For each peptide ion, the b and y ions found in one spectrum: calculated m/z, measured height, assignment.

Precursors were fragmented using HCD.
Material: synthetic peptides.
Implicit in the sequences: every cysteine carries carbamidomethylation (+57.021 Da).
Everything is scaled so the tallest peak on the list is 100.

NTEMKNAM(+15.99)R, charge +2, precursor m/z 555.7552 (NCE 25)
peak 175.119 I=100 (y(1))
peak 216.098 I=70 (b(2))
peak 345.140 I=40 (b(3))
peak 383.689 I=30 (y(6)^2)
peak 448.210 I=73 (y(7)^2)
peak 476.181 I=24 (b(4))
peak 498.734 I=51 (y(8)^2)
peak 507.234 I=87 (y(4))
peak 635.329 I=47 (y(5))
peak 766.370 I=66 (y(6))
peak 895.412 I=49 (y(7))

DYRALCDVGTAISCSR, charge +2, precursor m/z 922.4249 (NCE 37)
peak 175.119 I=26 (y(1))
peak 262.151 I=20 (y(2))
peak 435.199 I=21 (b(3))
peak 509.214 I=21 (y(4))
peak 851.404 I=40 (y(8))
peak 864.911 I=100 (y(15)^2)
peak 894.377 I=43 (b(7))
peak 950.472 I=62 (y(9))
peak 1065.499 I=19 (y(10))
peak 1225.530 I=44 (y(11))
peak 1338.614 I=25 (y(12))
peak 1409.651 I=25 (y(13))

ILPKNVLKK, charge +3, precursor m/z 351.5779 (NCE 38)
peak 147.113 I=100 (y(1))
peak 275.208 I=75 (y(2))
peak 388.292 I=38 (y(3))
peak 413.779 I=20 (y(7)^2)
peak 487.360 I=24 (y(4))
peak 601.403 I=55 (y(5))
peak 729.498 I=41 (y(6))

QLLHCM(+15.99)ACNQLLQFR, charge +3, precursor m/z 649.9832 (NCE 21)
peak 175.119 I=12 (y(1))
peak 242.150 I=11 (b(2))
peak 282.169 I=4 (y(4)^2)
peak 322.187 I=17 (y(2))
peak 402.740 I=3 (y(6)^2)
peak 435.702 I=11 (b(7)^2)
peak 450.246 I=38 (y(3))
peak 459.761 I=4 (y(7)^2)
peak 515.717 I=11 (b(8)^2)
peak 539.777 I=11 (y(8)^2)
peak 563.330 I=100 (y(4))
peak 572.738 I=22 (b(9)^2)
peak 636.768 I=58 (b(10)^2)
peak 676.414 I=62 (y(5))
peak 693.310 I=36 (b(11)^2)
peak 728.828 I=4 (y(11)^2)
peak 749.852 I=12 (b(12)^2)
peak 797.358 I=5 (y(12)^2)
peak 804.473 I=21 (y(6))
peak 853.900 I=13 (y(13)^2)
peak 870.396 I=11 (b(7))
peak 887.415 I=6 (b(14)^2)
peak 918.516 I=22 (y(7))
peak 1030.427 I=4 (b(8))
peak 1078.546 I=8 (y(8))
peak 1144.470 I=4 (b(9))

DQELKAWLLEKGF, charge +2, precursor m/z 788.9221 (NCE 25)
peak 166.086 I=10 (y(1))
peak 223.108 I=14 (y(2))
peak 244.093 I=48 (b(2))
peak 351.203 I=98 (y(3))
peak 373.135 I=85 (b(3))
peak 480.245 I=53 (y(4))
peak 486.219 I=44 (b(4))
peak 492.761 I=4 (b(8)^2)
peak 546.316 I=3 (y(9)^2)
peak 549.303 I=5 (b(9)^2)
peak 593.329 I=35 (y(5))
peak 602.858 I=9 (y(10)^2)
peak 613.824 I=7 (b(10)^2)
peak 614.314 I=11 (b(5))
peak 667.379 I=18 (y(11)^2)
peak 677.872 I=15 (b(11)^2)
peak 685.352 I=30 (b(6))
peak 706.383 I=100 (b(12)^2)
peak 731.409 I=72 (y(12)^2)
peak 871.431 I=26 (b(7))
peak 892.493 I=27 (y(7))
peak 963.530 I=38 (y(8))
peak 984.515 I=40 (b(8))
peak 1091.625 I=32 (y(9))
peak 1097.599 I=42 (b(9))
peak 1204.709 I=12 (y(10))
peak 1226.642 I=54 (b(10))
peak 1333.751 I=7 (y(11))

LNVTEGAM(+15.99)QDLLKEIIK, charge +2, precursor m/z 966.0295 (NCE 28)
peak 147.113 I=22 (y(1))
peak 228.134 I=100 (b(2))
peak 260.197 I=39 (y(2))
peak 327.203 I=27 (b(3))
peak 373.281 I=14 (y(3))
peak 428.250 I=19 (b(4))
peak 502.324 I=20 (y(4))
peak 557.293 I=15 (b(5))
peak 630.419 I=17 (y(5))
peak 685.352 I=8 (b(7))
peak 687.887 I=13 (y(12)^2)
peak 743.503 I=11 (y(6))
peak 752.408 I=12 (y(13)^2)
peak 779.893 I=21 (b(14)^2)
peak 802.932 I=51 (y(14)^2)
peak 832.387 I=5 (b(8))
peak 836.435 I=5 (b(15)^2)
peak 852.466 I=27 (y(15)^2)
peak 856.587 I=17 (y(7))
peak 892.977 I=5 (b(16)^2)
peak 909.487 I=10 (y(16)^2)
peak 960.445 I=6 (b(9))
peak 971.614 I=12 (y(8))
peak 1075.472 I=5 (b(10))
peak 1099.672 I=13 (y(9))
peak 1188.557 I=9 (b(11))
peak 1246.708 I=16 (y(10))
peak 1301.641 I=9 (b(12))
peak 1317.745 I=12 (y(11))
peak 1374.766 I=38 (y(12))
peak 1503.809 I=22 (y(13))
peak 1558.778 I=12 (b(14))
peak 1604.856 I=21 (y(14))
peak 1671.862 I=11 (b(15))